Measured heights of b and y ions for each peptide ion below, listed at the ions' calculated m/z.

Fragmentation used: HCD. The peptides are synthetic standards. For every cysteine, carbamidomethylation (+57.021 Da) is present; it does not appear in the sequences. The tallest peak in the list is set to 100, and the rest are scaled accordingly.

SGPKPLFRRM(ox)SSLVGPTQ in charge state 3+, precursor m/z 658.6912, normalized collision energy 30
[145.061,3] (b2+)
[147.076,100] (y1+)
[242.114,2] (b3+)
[248.124,8] (y2+)
[345.177,18] (y3+)
[370.208,2] (b4+)
[402.198,18] (y4+)
[501.267,3] (y5+)
[520.312,2] (b9++)
[593.829,2] (b10++)
[624.330,1] (y11++)
[680.861,3] (b12++)
[737.403,7] (b13++)
[786.938,29] (b14++)
[802.932,28] (y14++)
[815.448,78] (b15++)
[863.975,2] (b16++)
[866.980,3] (y15++)
[883.515,13] (b8+)
[914.499,42] (b17++)
[915.506,29] (y16++)

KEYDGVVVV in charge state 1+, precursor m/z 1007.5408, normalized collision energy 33
[258.145,24] (b2+)
[421.208,18] (b3+)
[536.235,84] (b4+)
[593.257,13] (b5+)
[692.325,100] (b6+)
[791.393,94] (b7+)
[890.462,38] (b8+)

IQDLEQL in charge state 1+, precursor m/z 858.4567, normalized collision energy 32
[132.102,2] (y1+)
[242.150,45] (b2+)
[260.160,12] (y2+)
[357.177,100] (b3+)
[389.203,3] (y3+)
[470.261,13] (b4+)
[599.304,11] (b5+)
[727.362,5] (b6+)
[745.373,1] (y6+)

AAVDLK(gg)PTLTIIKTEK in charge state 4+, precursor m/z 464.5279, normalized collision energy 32
[143.081,51] (b2+)
[147.113,21] (y1+)
[242.150,9] (b3+)
[276.155,7] (y2+)
[309.695,4] (y5++)
[357.177,23] (b4+)
[366.237,3] (y6++)
[377.203,30] (y3+)
[381.904,21] (y10+++)
[416.761,13] (y7++)
[462.617,3] (y11+++)
[470.261,16] (b5+)
[473.303,9] (y8++)
[500.312,5] (y12+++)
[505.298,42] (y4+)
[523.826,13] (y9++)
[572.353,100] (y10++)
[618.382,54] (y5+)
[693.422,19] (y11++)
[712.399,4] (b6+)
[731.466,36] (y6+)
[749.964,3] (y12++)
[807.477,6] (y13++)
[832.514,63] (y7+)
[945.598,42] (y8+)
[1046.646,27] (y9+)
[1143.698,32] (y10+)

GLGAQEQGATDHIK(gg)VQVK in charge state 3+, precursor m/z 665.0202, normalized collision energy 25
[147.113,2] (y1+)
[171.113,15] (b2+)
[228.134,17] (b3+)
[246.181,2] (y2+)
[299.171,10] (b4+)
[374.240,3] (y3+)
[427.230,4] (b5+)
[473.308,2] (y4+)
[483.298,3] (y7++)
[540.812,2] (y8++)
[556.273,3] (b6+)
[583.265,1] (b12++)
[591.336,5] (y9++)
[626.854,3] (y10++)
[655.365,31] (y11++)
[684.331,2] (b7+)
[715.446,6] (y5+)
[719.394,25] (y12++)
[783.915,59] (y13++)
[828.530,3] (y6+)
[847.945,37] (y14++)
[883.463,16] (y15++)
[911.974,100] (y16++)
[923.974,1] (b17++)
[965.589,3] (y7+)
[1080.616,2] (y8+)
[1181.664,1] (y9+)
[1309.722,2] (y11+)

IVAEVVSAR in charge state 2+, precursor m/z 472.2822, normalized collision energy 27
[175.119,1] (y1+)
[213.160,26] (b2+)
[284.197,4] (b3+)
[333.188,5] (y3+)
[413.239,3] (b4+)
[432.257,12] (y4+)
[531.325,16] (y5+)
[660.367,17] (y6+)
[731.405,100] (y7+)
[830.473,11] (y8+)